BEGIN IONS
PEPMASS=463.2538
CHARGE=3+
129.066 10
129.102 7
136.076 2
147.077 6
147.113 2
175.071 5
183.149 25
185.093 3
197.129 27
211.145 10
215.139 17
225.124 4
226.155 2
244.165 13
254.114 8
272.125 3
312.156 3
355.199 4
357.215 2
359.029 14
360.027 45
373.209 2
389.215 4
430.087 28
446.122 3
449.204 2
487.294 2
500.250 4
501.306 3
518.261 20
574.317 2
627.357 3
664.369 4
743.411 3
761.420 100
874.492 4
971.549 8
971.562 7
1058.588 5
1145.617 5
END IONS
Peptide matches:
  EISSPIPYKEPK (0.99)
Modified residues: none
Theoretical neutral mass: 1386.7395 Da
Precursor error: +0.1 ppm
Intensity explained: 63%
Neutral mass: 1386.740 Da
Matched peaks: y1-H2O = 129.102; Y immonium = 136.076; internal-SS-CO = 147.077; y1 = 147.113; internal-SS = 175.071; internal-PI-CO = 183.149; internal-SP = 185.093; internal-PI = 211.145; a2 = 215.139; b2-H2O = 225.124; y2-H2O = 226.155; y2 = 244.165; internal-SSP-H2O = 254.114; internal-SSP = 272.125; b3-H2O = 312.156; y3-H2O = 355.199; y3 = 373.209; y4 = 501.306; internal-PYKE = 518.261; y5 = 664.369; y6-H2O = 743.411; y6 = 761.420; y7 = 874.492; y8 = 971.562; y9 = 1058.588; y10 = 1145.617

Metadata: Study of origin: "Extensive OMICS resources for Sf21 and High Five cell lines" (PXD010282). Species listed for the study: Spodoptera frugiperda and Trichoplusia ni. Recorded for this sample: strain: High Five; material: cells; extract: tryptic peptides, high pH reversed-phase prefractionated; method: MaxQuant Andromeda peak list, HCD FTMS. Enzymatic digestion was performed using trypsin. Fragments with a clear isotope pattern were recalculated as singly charged ions.